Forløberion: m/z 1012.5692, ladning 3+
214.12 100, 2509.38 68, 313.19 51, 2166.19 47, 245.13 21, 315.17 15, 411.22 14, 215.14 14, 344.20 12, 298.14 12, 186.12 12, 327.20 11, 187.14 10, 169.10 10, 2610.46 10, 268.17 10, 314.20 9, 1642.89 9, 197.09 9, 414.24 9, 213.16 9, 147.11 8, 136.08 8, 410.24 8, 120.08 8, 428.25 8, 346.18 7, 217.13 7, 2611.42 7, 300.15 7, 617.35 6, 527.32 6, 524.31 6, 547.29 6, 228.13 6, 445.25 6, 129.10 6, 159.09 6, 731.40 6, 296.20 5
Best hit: VNVLTPFVPAELIGE[Methyl]DKIEQLVLEEVK
Confidence: 0.15
Other contenders: VNVLTPFVPAELIGEDKIE[Methyl]QLVLEEVK, probability 0.15; VNVLTPFVPAELIGED[Methyl]KIEQLVLEEVK, probability 0.05
Too few site-determining ions to place the modification firmly.
Precursor neutral mass: 3034.686 Da
Assignments, assuming the first: 120.08: imm(F) | 129.10: y1-18 | 147.11: y1 | 169.10: internal-PA | 186.12: a2 | 187.14: internal-LT-28 | 197.09: b2-17 | 213.16: internal-VL | 214.12: b2 | 215.14: internal-LT | 217.13: internal-PF-28 | 245.13: internal-PF | 268.17: internal-VPA | 298.14: internal-PAE | 313.19: b3 | 327.20: internal-NVL | 344.20: internal-PFV | 346.18: internal-TPF | 411.22: internal-PAEL | 428.25: internal-NVLT | 524.31: internal-PAELI | 527.32: b5 | 617.35: y5 | 1642.89: y14 | 2166.19: y19 | 2509.38: y22 | 2610.46: y23

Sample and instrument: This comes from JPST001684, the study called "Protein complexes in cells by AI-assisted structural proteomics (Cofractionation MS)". Taxonomy: Bacillus subtilis subsp. subtilis str. 168. Experimental condition: strain: 168. enzyme=trypsin. Spectra were acquired on Q Exactive.